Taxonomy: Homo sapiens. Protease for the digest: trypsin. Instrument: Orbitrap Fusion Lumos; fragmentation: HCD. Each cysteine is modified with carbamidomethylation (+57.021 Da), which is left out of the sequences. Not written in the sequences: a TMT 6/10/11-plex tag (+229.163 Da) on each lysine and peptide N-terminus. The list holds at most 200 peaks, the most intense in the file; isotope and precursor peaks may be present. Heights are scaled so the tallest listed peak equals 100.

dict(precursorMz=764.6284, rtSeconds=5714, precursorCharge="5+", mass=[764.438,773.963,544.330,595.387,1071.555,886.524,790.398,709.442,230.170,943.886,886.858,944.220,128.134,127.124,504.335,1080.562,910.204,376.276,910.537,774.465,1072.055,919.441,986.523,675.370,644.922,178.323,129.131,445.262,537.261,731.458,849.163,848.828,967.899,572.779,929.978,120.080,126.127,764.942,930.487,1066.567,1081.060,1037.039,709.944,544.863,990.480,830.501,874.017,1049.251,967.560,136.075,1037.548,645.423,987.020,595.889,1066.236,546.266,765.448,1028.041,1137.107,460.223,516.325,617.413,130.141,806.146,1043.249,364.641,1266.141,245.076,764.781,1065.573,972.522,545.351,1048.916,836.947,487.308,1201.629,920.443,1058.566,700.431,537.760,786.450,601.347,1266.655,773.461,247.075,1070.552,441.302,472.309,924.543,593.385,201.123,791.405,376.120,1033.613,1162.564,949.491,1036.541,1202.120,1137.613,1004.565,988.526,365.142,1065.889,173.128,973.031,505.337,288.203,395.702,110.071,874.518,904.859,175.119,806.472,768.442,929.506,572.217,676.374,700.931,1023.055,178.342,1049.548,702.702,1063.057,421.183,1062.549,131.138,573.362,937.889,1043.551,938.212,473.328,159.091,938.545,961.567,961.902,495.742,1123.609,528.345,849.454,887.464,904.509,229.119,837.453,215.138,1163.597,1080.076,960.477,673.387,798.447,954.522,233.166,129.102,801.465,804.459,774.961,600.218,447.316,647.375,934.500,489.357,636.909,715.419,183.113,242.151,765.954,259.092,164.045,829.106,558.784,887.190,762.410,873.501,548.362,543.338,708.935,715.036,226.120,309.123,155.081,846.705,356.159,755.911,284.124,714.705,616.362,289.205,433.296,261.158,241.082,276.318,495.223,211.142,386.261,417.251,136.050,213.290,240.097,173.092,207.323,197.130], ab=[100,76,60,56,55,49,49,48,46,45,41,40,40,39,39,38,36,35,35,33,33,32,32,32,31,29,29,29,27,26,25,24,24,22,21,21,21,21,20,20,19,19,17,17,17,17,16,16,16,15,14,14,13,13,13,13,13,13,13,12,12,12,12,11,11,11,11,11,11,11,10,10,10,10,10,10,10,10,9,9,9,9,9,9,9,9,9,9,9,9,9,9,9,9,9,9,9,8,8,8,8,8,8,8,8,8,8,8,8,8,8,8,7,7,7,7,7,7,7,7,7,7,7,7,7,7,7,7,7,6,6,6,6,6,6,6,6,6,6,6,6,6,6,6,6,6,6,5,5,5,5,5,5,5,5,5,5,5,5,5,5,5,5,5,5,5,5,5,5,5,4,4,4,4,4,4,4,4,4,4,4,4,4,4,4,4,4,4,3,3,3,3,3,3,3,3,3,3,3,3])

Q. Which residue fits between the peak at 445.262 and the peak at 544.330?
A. A residue mass of 99.068, that of valine (V), matches the observed gap of 99.068.

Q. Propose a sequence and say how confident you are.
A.
1) SQVMDEATALQLREGLTSIEEVTKNLQK [near certain, 99%]

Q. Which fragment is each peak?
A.
  126.127 tag reporter
  127.124 tag reporter
  128.134 tag reporter
  129.131 tag reporter
  130.141 tag reporter
  131.138 tag reporter
  155.081 int. AT-H2O
  173.092 int. AT
  173.128 int. SI-CO
  183.113 int. SI-H2O
  197.130 int. LT-H2O
  201.123 int. SI
  215.138 int. LT
  229.119 int. EV
  230.170 cleaved tag
  241.082 int. EE-H2O
  242.151 int. LQ
  245.076 int. DE
  247.075 int. MD
  259.092 int. EE
  376.120 int. MDE
  376.276 y1
  445.262 b2
  472.309 int. KN
  487.308 y2-NH3
  504.335 y2
  505.337 y2 13C
  544.330 b3
  544.863 y5(2+)
  595.387 y6(2+)
  595.889 y6(2+) 13C
  617.413 y3
  644.922 y7(2+)
  645.423 y7(2+) 13C
  647.375 a4
  675.370 b4
  676.374 b4 13C
  700.431 y8-H2O(2+)
  700.931 y8-H2O(2+) 13C
  709.442 y8(2+)
  709.944 y8(2+) 13C
  731.458 y4
  768.442 y16(3+)
  773.963 y9(2+)
  774.465 y9(2+) 13C
  774.961 y9(2+) 13C2
  790.398 b5
  791.405 b5 13C
  806.146 y17(3+)
  830.501 y10(2+)
  836.947 b13(2+)
  837.453 b13(2+) 13C
  848.828 y18(3+)
  849.163 y18(3+) 13C
  874.017 y11(2+)
  874.518 y11(2+) 13C
  886.524 y19(3+)
  886.858 y19(3+) 13C
  887.190 y19(3+) 13C2
  910.204 y20(3+)
  910.537 y20(3+) 13C
  919.441 b6
  920.443 b6 13C
  924.543 y12(2+)
  929.978 b15(2+)
  930.487 b15(2+) 13C
  943.886 y21(3+)
  944.220 y21(3+) 13C
  967.560 y22(3+)
  967.899 y22(3+) 13C
  986.523 b16(2+)
  987.020 b16(2+) 13C
  990.480 b7
  1028.041 b17-H2O(2+)
  1037.039 b17(2+)
  1037.548 b17(2+) 13C
  1048.916 y24(3+)
  1049.251 y24(3+) 13C
  1071.555 b18-H2O(2+)
  1072.055 b18-H2O(2+) 13C
  1080.562 b18(2+)
  1081.060 b18(2+) 13C
  1137.107 b19(2+)
  1137.613 b19(2+) 13C
  1162.564 b9
  1201.629 b20(2+)
  1202.120 b20(2+) 13C
  1266.141 b21(2+)